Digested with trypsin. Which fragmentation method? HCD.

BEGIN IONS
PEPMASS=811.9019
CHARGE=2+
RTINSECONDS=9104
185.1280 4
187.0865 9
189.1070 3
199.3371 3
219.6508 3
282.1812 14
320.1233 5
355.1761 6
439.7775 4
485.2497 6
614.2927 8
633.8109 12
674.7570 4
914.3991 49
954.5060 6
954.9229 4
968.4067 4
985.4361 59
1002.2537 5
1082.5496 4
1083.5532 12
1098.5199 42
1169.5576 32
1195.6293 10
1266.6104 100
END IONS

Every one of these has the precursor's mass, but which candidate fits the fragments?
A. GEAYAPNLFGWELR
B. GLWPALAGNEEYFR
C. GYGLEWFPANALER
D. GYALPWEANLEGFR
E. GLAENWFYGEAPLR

The answer is B. Matched ions (b and y): 0 for A, 8 for B, 0 for C, 0 for D and 0 for E.

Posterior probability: 99%
Labelled peaks: int. AL (185.1280); int. PAL (282.1812); int. WPA (355.1761); y3 (485.2497); y4 (614.2927); y11^2 (633.8109); y7 (914.3991); y8-NH3 (968.4067); y8 (985.4361); y9 (1098.5199); y10 (1169.5576); y11 (1266.6104)